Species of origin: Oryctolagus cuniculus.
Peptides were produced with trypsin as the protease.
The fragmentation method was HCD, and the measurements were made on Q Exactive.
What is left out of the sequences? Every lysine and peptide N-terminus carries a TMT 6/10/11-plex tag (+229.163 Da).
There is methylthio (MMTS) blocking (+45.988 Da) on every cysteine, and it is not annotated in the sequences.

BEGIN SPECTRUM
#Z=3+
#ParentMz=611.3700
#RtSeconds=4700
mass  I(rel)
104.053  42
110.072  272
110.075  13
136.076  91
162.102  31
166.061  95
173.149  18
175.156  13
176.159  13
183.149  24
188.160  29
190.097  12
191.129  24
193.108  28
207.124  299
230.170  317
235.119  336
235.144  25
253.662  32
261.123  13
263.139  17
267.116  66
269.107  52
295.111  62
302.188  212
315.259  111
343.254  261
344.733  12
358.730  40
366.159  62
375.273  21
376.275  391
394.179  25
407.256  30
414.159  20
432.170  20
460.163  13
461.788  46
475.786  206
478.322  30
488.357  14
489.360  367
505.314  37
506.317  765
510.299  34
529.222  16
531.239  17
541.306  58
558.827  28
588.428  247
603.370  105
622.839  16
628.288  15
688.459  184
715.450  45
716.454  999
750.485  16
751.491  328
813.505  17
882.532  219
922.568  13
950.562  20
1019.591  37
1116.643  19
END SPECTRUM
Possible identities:
1) IYPLPHMYVIK (high)
Chemical formula: C84[13C]8H144N16[15N]2O18S; Monoisotopic mass: 1831.0836 Da; Intensity explained: 88%; Cleavages seen: 10 of 10; Protein match: Succinate dehydrogenase [ubiquinone] iron-sulfur subunit, mitochondrial (SDHB, A0A5F9CBI8); Protein's organism: Oryctolagus cuniculus; Residues whose order the peaks leave open: none
Peak assignments: 376.275 is y1; 489.360 is y2; 588.428 is y3; 751.491 is y4; 882.532 is y5; 1019.591 is y6; 510.299 is y6 2+; 1116.643 is y7; 558.827 is y7 2+; 343.254 is b1; 506.317 is b2; 603.370 is b3; 716.454 is b4; 813.505 is b5; 950.562 is b6; 475.786 is b6 2+; 541.306 is b7 2+; 622.839 is b8 2+; 315.259 is a1; 478.322 is a2; 688.459 is a4; 922.568 is a6; 207.124 is internal PH-CO; 235.119 is internal PH; 235.144 is internal YV-CO; 261.123 is internal YP; 263.139 is internal YV; 267.116 is internal MY-CO; 269.107 is internal HM; 295.111 is internal MY; 366.159 is internal PHM; 394.179 is internal MYV; 432.170 is internal HMY; 529.222 is internal PHMY; 531.239 is internal HMYV; 628.288 is internal PHMYV; 104.053 is imm(M); 110.072 is imm(H); 136.076 is imm(Y); 230.170 is whole tag